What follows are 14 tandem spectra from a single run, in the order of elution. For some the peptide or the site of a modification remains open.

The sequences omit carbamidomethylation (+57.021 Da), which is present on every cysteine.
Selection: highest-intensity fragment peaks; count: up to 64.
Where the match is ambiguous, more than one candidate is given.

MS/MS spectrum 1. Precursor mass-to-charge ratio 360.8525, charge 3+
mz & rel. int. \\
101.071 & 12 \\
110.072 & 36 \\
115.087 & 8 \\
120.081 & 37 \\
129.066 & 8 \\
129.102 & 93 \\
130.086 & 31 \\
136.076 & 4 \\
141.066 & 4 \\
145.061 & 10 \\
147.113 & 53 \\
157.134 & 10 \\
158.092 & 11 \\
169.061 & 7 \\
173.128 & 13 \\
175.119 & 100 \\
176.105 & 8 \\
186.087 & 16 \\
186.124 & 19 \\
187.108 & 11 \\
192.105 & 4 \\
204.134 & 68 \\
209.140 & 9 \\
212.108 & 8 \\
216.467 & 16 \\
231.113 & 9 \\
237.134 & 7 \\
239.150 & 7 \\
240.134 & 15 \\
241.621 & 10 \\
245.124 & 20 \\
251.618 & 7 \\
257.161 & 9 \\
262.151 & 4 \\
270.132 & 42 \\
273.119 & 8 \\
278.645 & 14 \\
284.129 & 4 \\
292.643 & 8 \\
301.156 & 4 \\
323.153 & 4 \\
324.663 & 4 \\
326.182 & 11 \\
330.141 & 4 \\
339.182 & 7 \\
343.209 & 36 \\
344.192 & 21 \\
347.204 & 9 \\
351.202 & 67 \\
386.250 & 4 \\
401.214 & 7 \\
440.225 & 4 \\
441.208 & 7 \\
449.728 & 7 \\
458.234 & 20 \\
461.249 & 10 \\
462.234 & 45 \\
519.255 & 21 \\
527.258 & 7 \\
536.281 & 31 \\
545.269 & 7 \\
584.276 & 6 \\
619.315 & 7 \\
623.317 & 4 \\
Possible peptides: {"KQSGGSGQFGK": "confident, 99%"}
Share of listed intensity explained: 62% | Backbone bonds with an ion: 9 of 10 | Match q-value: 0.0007
Assignments:
m/z 101.071: imm(Q)
m/z 120.081: b2-H2O^2
m/z 129.102: y1-H2O
m/z 130.086: y1-NH3
m/z 145.061: internal SG
m/z 147.113: y1
m/z 158.092: internal GQ-CO
m/z 176.105: y3^2
m/z 186.087: internal GQ
m/z 186.124: y2-H2O
m/z 187.108: y2-NH3
m/z 192.105: b4-H2O^2
m/z 204.134: y2
m/z 239.150: b2-H2O
m/z 240.134: y4^2
m/z 257.161: b2
m/z 273.119: internal QSG
m/z 292.643: b7-H2O^2
m/z 326.182: b3-H2O
m/z 330.141: internal QSGG
m/z 344.192: b3
m/z 351.202: y3
m/z 401.214: b4
m/z 440.225: b5-H2O
m/z 441.208: b5-NH3
m/z 458.234: b5
m/z 461.249: y4-H2O
m/z 462.234: y4-NH3
m/z 519.255: y5-NH3
m/z 527.258: b6-H2O
m/z 536.281: y5
m/z 545.269: b6
m/z 584.276: b7-H2O
m/z 623.317: y6

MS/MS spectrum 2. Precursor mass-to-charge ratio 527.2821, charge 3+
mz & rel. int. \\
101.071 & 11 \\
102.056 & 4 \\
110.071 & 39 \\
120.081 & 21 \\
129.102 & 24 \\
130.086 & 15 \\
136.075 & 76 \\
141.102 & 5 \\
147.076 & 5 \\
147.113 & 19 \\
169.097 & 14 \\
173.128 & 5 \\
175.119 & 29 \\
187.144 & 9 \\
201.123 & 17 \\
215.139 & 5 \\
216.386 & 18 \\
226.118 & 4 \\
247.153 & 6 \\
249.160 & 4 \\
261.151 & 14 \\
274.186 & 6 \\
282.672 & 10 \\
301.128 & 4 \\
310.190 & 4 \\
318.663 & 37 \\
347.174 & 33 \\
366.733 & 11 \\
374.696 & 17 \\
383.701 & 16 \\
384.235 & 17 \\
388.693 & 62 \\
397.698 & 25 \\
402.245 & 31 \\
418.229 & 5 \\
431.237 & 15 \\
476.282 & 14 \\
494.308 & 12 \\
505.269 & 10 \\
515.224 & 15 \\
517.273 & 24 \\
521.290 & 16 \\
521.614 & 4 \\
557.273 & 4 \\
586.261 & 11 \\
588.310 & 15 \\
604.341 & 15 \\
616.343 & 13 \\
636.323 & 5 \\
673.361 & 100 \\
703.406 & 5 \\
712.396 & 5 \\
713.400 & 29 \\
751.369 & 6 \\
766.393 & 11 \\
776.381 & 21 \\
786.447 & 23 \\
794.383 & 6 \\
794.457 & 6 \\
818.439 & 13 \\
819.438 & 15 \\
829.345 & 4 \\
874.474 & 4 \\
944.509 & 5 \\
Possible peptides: {"RINHDGTIGVDLNR": "confident, 99%"}
Share of listed intensity explained: 50% | Backbone bonds with an ion: 10 of 13 | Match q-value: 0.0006
Assignments:
m/z 110.071: imm(H)
m/z 175.119: y1
m/z 187.144: internal TI-CO
m/z 215.139: internal TI
m/z 261.151: b4^2
m/z 318.663: b5^2
m/z 347.174: b6^2
m/z 384.235: b3
m/z 388.693: b7-H2O^2
m/z 397.698: b7^2
m/z 402.245: y3
m/z 517.273: y4
m/z 521.290: b4
m/z 616.343: y5
m/z 636.323: b5
m/z 673.361: y6
m/z 766.393: a7
m/z 776.381: b7-H2O
m/z 786.447: y7
m/z 794.383: b7
m/z 944.509: y9

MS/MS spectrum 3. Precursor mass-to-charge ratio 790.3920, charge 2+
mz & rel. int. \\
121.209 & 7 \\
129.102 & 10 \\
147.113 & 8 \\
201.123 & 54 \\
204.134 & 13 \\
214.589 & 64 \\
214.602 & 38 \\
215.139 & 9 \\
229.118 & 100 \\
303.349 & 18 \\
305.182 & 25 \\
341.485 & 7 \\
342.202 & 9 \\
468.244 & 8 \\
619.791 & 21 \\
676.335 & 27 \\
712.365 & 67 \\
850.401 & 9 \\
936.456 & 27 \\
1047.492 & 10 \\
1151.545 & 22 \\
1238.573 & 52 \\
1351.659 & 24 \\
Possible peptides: {"VEISSQSHPFYTGK": "confident, 99%"}
Share of listed intensity explained: 77% | Backbone bonds with an ion: 9 of 13 | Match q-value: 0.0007
Assignments:
m/z 129.102: y1-H2O
m/z 147.113: y1
m/z 201.123: a2
m/z 204.134: y2
m/z 229.118: b2
m/z 305.182: y3
m/z 342.202: b3
m/z 468.244: y4
m/z 619.791: y11^2
m/z 676.335: y12^2
m/z 712.365: y6
m/z 850.401: b8-H2O
m/z 936.456: y8
m/z 1047.492: y9-NH3
m/z 1151.545: y10
m/z 1238.573: y11
m/z 1351.659: y12

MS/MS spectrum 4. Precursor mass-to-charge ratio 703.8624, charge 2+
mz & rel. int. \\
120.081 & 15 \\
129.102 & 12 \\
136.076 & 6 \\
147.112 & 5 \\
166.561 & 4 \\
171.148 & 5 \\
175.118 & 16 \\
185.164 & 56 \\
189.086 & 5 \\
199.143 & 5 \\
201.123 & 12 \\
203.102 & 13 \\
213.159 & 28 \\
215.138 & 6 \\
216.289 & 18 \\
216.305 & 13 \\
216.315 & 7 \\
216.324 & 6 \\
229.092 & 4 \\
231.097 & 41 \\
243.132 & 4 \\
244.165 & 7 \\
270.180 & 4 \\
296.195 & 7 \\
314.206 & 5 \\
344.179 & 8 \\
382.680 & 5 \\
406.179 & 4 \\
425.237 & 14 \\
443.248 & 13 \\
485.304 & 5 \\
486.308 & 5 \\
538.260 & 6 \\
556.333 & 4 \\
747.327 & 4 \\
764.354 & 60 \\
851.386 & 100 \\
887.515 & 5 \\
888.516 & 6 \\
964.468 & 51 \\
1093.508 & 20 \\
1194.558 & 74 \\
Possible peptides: {"LVTEISPEYAER": "confident, 99%"}
Share of listed intensity explained: 80% | Backbone bonds with an ion: 7 of 11 | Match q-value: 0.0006
Assignments:
m/z 136.076: imm(Y)
m/z 175.118: y1
m/z 185.164: a2
m/z 201.123: internal VT
m/z 203.102: internal TE-CO
m/z 213.159: b2
m/z 215.138: internal EI-CO
m/z 231.097: internal TE
m/z 243.132: internal EI
m/z 296.195: b3-H2O
m/z 314.206: b3
m/z 344.179: internal TEI
m/z 382.680: y6^2
m/z 425.237: b4-H2O
m/z 443.248: b4
m/z 538.260: y4
m/z 556.333: b5
m/z 747.327: y6-NH3
m/z 764.354: y6
m/z 851.386: y7
m/z 964.468: y8
m/z 1093.508: y9
m/z 1194.558: y10

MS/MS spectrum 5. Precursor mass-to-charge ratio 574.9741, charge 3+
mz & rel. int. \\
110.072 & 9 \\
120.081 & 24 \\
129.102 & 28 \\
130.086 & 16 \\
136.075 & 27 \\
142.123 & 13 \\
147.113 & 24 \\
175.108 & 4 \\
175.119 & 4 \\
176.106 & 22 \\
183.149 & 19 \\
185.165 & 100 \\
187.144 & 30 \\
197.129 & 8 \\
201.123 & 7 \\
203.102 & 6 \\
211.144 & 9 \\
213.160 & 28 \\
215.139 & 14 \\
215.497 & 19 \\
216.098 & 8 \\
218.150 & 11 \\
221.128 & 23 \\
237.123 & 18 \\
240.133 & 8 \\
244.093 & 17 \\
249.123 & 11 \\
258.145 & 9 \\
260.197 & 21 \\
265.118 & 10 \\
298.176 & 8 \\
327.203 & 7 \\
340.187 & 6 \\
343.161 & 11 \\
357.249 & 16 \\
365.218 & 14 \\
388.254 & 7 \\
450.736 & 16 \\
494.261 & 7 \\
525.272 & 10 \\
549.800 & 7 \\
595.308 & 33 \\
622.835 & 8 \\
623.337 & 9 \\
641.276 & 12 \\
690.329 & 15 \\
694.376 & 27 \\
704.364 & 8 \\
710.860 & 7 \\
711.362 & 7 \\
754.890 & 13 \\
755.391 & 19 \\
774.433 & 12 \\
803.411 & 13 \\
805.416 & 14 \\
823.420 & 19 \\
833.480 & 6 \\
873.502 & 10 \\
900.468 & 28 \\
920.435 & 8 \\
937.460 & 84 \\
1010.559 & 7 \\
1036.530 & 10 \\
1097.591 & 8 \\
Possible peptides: {"LTTYFSHVKEELQK": "confident, 99%"}
Share of listed intensity explained: 30% | Backbone bonds with an ion: 10 of 13 | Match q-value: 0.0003
Assignments:
m/z 110.072: imm(H)
m/z 120.081: imm(F)
m/z 129.102: y1-H2O
m/z 130.086: y1-NH3
m/z 136.075: imm(Y)
m/z 147.113: y1
m/z 187.144: a2
m/z 197.129: b2-H2O
m/z 215.139: b2
m/z 258.145: y2-NH3
m/z 298.176: b3-H2O
m/z 388.254: y3
m/z 622.835: y10^2
m/z 623.337: y10^2 iso1
m/z 704.364: y11^2
m/z 754.890: y12^2
m/z 755.391: y12^2 iso1
m/z 774.433: y6
m/z 805.416: y13^2
m/z 873.502: y7
m/z 1010.559: y8
m/z 1097.591: y9

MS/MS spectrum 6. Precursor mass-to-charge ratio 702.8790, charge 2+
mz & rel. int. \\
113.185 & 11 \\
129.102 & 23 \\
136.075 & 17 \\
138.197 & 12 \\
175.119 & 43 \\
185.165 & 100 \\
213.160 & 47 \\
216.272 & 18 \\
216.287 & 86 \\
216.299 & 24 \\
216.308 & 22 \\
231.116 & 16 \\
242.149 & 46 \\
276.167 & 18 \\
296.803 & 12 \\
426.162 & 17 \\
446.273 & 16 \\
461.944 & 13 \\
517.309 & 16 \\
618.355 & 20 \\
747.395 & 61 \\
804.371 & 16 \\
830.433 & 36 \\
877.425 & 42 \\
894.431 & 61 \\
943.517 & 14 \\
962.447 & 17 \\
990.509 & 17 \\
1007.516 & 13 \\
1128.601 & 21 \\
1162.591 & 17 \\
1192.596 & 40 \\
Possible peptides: {"LVANLM[Oxidation]ETAGITR": "confident, 99%"}
Share of listed intensity explained: 59% | Backbone bonds with an ion: 9 of 12 | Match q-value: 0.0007
Assignments:
m/z 175.119: y1
m/z 185.165: a2
m/z 213.160: b2
m/z 242.149: internal AGI
m/z 276.167: y2
m/z 446.273: y4
m/z 517.309: y5
m/z 618.355: y6
m/z 747.395: y7
m/z 830.433: y8-CH4SO
m/z 894.431: y8
m/z 943.517: y9-CH4SO
m/z 1007.516: y9
m/z 1128.601: y11-CH4SO
m/z 1192.596: y11

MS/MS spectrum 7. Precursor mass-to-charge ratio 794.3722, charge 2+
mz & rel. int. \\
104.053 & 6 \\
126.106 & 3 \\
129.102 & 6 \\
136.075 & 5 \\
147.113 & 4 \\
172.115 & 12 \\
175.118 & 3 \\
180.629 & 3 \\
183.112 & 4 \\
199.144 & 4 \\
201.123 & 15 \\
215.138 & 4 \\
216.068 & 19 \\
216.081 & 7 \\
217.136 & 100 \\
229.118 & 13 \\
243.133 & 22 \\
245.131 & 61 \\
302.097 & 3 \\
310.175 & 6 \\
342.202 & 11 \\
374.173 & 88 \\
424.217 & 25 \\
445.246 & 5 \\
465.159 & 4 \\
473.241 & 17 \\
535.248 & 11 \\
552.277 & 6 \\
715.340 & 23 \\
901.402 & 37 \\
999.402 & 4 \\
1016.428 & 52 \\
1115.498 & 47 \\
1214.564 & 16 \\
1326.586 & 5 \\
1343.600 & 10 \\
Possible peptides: {"MLEVVDGEYQNYK": "confident, 99%"}
Share of listed intensity explained: 92% | Backbone bonds with an ion: 10 of 12 | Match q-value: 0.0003
Assignments:
m/z 104.053: imm(M)
m/z 129.102: y1-H2O
m/z 136.075: imm(Y)
m/z 147.113: y1
m/z 199.144: internal VV
m/z 201.123: internal EV-CO
m/z 215.138: internal LE-CO
m/z 217.136: a2
m/z 229.118: internal EV
m/z 243.133: internal LE
m/z 245.131: b2
m/z 302.097: internal DGE
m/z 310.175: y2
m/z 342.202: internal LEV
m/z 374.173: b3
m/z 424.217: y3
m/z 445.246: a4
m/z 465.159: internal DGEY
m/z 473.241: b4
m/z 535.248: y4-NH3
m/z 552.277: y4
m/z 715.340: y5
m/z 901.402: y7
m/z 999.402: y8-NH3
m/z 1016.428: y8
m/z 1115.498: y9
m/z 1214.564: y10
m/z 1326.586: y11-NH3
m/z 1343.600: y11

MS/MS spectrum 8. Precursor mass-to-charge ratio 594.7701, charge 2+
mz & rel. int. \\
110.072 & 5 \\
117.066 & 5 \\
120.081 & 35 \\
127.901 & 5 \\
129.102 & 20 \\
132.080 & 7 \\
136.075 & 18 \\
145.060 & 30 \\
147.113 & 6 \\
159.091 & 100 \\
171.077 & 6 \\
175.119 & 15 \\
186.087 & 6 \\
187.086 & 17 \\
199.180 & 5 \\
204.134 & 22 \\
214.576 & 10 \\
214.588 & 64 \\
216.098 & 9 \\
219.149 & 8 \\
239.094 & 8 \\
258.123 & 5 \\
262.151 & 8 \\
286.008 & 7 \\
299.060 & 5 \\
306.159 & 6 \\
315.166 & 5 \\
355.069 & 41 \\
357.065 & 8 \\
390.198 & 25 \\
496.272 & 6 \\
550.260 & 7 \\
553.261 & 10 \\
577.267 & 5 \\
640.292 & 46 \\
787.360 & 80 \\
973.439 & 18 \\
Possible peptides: {"SGAWFSYGEGK": "confident, 99%"}
Share of listed intensity explained: 63% | Backbone bonds with an ion: 8 of 10 | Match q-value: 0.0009
Assignments:
m/z 117.066: a2
m/z 120.081: imm(F)
m/z 129.102: y1-H2O
m/z 136.075: imm(Y)
m/z 145.060: b2
m/z 147.113: y1
m/z 159.091: imm(W)
m/z 204.134: y2
m/z 216.098: b3
m/z 258.123: internal AW
m/z 315.166: y3-H2O
m/z 390.198: y4
m/z 553.261: y5
m/z 640.292: y6
m/z 787.360: y7
m/z 973.439: y8

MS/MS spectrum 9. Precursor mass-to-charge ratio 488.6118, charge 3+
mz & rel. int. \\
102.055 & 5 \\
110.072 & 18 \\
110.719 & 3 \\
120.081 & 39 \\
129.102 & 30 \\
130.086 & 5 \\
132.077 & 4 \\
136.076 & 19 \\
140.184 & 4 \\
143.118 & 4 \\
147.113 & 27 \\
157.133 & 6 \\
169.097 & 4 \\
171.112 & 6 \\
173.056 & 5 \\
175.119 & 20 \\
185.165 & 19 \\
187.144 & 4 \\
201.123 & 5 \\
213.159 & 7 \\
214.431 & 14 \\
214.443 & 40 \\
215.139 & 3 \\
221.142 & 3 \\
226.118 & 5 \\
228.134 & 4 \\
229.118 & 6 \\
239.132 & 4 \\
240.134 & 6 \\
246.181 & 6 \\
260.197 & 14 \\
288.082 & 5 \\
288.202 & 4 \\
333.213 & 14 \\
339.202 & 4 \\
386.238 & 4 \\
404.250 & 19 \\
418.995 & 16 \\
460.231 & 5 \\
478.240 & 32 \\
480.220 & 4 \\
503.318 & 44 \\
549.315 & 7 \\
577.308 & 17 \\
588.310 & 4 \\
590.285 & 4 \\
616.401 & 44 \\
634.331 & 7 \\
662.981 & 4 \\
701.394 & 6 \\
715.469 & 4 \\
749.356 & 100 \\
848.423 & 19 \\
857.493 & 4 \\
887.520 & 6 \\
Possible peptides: {"RYASVGDVIVASVK": "confident, 99%"}
Share of listed intensity explained: 63% | Backbone bonds with an ion: 10 of 13 | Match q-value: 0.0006
Assignments:
m/z 129.102: y1-H2O
m/z 130.086: y1-NH3
m/z 136.076: imm(Y)
m/z 143.118: internal VA-CO
m/z 147.113: y1
m/z 171.112: internal VA
m/z 173.056: internal GD
m/z 185.165: internal VI-CO
m/z 213.159: internal VI
m/z 246.181: y2
m/z 333.213: y3
m/z 386.238: y4-H2O
m/z 404.250: y4
m/z 460.231: b4-H2O
m/z 478.240: b4
m/z 503.318: y5
m/z 549.315: a5
m/z 577.308: b5
m/z 616.401: y6
m/z 634.331: b6
m/z 715.469: y7
m/z 749.356: b7
m/z 848.423: b8
m/z 887.520: y9

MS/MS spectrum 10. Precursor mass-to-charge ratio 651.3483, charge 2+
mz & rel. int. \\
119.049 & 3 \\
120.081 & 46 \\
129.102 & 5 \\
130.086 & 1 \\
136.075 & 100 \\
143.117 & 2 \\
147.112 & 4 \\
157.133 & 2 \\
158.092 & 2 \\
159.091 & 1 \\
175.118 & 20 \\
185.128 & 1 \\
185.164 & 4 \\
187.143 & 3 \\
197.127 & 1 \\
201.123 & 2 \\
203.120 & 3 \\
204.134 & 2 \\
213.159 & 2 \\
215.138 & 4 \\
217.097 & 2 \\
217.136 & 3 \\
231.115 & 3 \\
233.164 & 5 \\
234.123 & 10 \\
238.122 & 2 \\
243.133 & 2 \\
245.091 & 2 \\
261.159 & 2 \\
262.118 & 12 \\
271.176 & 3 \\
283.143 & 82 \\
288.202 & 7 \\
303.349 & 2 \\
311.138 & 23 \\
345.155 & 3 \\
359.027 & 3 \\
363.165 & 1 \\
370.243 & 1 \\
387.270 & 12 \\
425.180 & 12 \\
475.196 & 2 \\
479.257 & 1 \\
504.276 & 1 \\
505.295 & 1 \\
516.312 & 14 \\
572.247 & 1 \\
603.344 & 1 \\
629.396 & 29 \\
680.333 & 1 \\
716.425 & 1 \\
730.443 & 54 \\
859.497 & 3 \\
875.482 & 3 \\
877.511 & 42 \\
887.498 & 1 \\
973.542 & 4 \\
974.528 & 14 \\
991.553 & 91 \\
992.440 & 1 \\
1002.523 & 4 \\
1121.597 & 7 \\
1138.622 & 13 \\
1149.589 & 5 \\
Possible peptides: {"YFNFTLEVIR": "confident, 99%"}
Share of listed intensity explained: 89% | Backbone bonds with an ion: 9 of 9 | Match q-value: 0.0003
Assignments:
m/z 120.081: imm(F)
m/z 136.075: imm(Y)
m/z 158.092: y1-NH3
m/z 175.118: y1
m/z 185.164: internal VI-CO
m/z 187.143: internal TL-CO
m/z 197.127: internal TL-H2O
m/z 213.159: internal VI
m/z 215.138: internal TL
m/z 234.123: internal FN-CO
m/z 243.133: internal LE
m/z 262.118: internal FN
m/z 271.176: y2-NH3
m/z 283.143: a2
m/z 288.202: y2
m/z 311.138: b2
m/z 345.155: internal NFT-H2O
m/z 363.165: internal NFT
m/z 370.243: y3-NH3
m/z 387.270: y3
m/z 425.180: b3
m/z 516.312: y4
m/z 572.247: b4
m/z 629.396: y5
m/z 730.443: y6
m/z 859.497: y7-H2O
m/z 877.511: y7
m/z 973.542: y8-H2O
m/z 974.528: y8-NH3
m/z 991.553: y8
m/z 1121.597: y9-NH3
m/z 1138.622: y9

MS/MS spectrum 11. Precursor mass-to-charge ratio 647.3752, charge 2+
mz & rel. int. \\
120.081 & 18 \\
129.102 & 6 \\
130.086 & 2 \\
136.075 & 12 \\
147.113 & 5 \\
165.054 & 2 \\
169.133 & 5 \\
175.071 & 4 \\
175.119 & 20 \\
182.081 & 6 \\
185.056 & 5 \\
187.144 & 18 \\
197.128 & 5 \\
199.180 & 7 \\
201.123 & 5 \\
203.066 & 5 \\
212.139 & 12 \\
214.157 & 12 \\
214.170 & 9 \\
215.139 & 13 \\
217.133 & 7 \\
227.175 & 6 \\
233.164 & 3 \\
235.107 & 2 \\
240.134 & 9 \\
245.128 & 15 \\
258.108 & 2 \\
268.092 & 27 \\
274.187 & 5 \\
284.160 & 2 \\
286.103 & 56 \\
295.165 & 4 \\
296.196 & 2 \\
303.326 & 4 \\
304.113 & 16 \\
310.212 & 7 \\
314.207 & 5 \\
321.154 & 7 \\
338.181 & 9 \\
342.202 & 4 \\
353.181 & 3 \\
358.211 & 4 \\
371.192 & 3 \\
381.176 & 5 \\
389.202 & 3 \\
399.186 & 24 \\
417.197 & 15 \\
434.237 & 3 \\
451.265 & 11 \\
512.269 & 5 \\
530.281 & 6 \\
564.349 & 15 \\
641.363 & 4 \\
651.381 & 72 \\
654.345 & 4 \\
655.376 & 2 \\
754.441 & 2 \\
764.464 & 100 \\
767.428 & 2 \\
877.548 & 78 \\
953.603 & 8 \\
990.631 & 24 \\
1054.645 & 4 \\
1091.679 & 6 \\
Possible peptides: {"DSTLLLSIIYR": "confident, 99%"}
Share of listed intensity explained: 72% | Backbone bonds with an ion: 9 of 10 | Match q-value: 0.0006
Assignments:
m/z 136.075: imm(Y)
m/z 175.071: a2
m/z 175.119: y1
m/z 185.056: b2-H2O
m/z 187.144: internal TL-CO
m/z 197.128: internal TL-H2O
m/z 199.180: internal LL-CO
m/z 201.123: internal LS
m/z 203.066: b2
m/z 215.139: internal TL
m/z 227.175: internal LL
m/z 286.103: b3-H2O
m/z 296.196: internal LLS-H2O
m/z 304.113: b3
m/z 314.207: internal LLS
m/z 321.154: y2-NH3
m/z 338.181: y2
m/z 389.202: a4
m/z 399.186: b4-H2O
m/z 417.197: b4
m/z 434.237: y3-NH3
m/z 451.265: y3
m/z 512.269: b5-H2O
m/z 530.281: b5
m/z 564.349: y4
m/z 651.381: y5
m/z 764.464: y6
m/z 877.548: y7
m/z 990.631: y8
m/z 1091.679: y9

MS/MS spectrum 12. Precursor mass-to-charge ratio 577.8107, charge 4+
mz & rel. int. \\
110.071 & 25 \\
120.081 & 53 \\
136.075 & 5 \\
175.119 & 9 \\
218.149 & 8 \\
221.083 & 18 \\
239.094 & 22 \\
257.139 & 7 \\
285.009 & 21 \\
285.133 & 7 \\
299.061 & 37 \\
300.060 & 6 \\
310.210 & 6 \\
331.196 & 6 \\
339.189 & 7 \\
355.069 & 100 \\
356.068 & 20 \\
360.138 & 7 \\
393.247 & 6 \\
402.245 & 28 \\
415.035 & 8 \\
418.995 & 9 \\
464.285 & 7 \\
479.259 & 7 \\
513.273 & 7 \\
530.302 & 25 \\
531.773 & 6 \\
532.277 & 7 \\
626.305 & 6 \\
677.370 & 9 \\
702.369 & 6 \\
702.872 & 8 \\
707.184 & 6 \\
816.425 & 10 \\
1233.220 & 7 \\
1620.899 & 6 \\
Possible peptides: {"HFINNVVTHILDLDFQNIR": "tentative, 45%", "HFLNNVVTHILDLDFQNIR": "tentative, 45%"}
Assignments (first sequence):
m/z 110.071: imm(H)
m/z 120.081: imm(F)
m/z 175.119: y1
m/z 257.139: a2
m/z 285.133: b2
m/z 339.189: y5^2
m/z 402.245: y3
m/z 479.259: internal HILD
m/z 513.273: y4-NH3
m/z 530.302: y4
m/z 531.773: b9^2
m/z 532.277: b9^2 iso1
m/z 626.305: b5
m/z 677.370: y5
m/z 702.369: b12^2
m/z 702.872: b12^2 iso1
m/z 816.425: b14^2

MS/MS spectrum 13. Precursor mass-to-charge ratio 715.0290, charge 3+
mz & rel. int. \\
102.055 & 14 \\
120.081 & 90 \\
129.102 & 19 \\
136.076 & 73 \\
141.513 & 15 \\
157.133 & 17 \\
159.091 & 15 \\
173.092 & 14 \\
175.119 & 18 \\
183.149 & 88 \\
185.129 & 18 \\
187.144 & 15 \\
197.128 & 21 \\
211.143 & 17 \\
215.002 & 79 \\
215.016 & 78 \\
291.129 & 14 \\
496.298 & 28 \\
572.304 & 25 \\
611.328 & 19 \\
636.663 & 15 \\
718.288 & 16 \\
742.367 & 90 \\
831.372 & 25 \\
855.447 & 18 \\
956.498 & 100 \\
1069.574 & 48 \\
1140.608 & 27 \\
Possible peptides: {"ATPICEAM[Oxidation]LAITLMDHALR": "confident, 99%"}
Share of listed intensity explained: 39% | Backbone bonds with an ion: 9 of 18 | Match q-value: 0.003
Assignments:
m/z 102.055: imm(E)
m/z 173.092: b2
m/z 175.119: y1
m/z 496.298: y4
m/z 611.328: y5
m/z 718.288: internal PICEAM[Oxidation]
m/z 742.367: y6
m/z 855.447: y7
m/z 956.498: y8
m/z 1069.574: y9
m/z 1140.608: y10

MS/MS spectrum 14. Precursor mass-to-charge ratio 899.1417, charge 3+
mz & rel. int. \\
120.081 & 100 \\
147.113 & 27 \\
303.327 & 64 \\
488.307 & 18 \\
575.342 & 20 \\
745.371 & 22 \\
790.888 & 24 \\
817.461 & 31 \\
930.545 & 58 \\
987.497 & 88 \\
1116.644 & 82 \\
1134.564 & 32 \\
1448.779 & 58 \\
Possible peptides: {"ATTKEDVLEFISNMSVLELSELVK": "fairly confident, 90%"}
Share of listed intensity explained: 86% | Backbone bonds with an ion: 10 of 23 | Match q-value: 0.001
Assignments:
m/z 120.081: imm(F)
m/z 147.113: y1
m/z 488.307: y4
m/z 575.342: y5
m/z 745.371: b7
m/z 817.461: y7
m/z 930.545: y8
m/z 987.497: b9
m/z 1116.644: y10
m/z 1134.564: b10
m/z 1448.779: y13

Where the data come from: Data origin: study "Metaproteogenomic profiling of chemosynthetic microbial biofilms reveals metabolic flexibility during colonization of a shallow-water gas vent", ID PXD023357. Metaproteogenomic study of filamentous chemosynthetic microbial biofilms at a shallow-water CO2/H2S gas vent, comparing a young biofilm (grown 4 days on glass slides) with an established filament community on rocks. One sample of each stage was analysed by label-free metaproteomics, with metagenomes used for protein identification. Conditions of this sample: organism: microbial mat metagenome (Epsilon- and Gammaproteobacteria); material: filamentous microbial biofilm; setting: shallow-water marine gas vent, about 3 m depth; extract: total protein, Laemmli buffer and urea, in-gel trypsin digest; method: label-free nanoLC-MS/MS, C18, Q Exactive HF, data-dependent acquisition. The protease here was trypsin.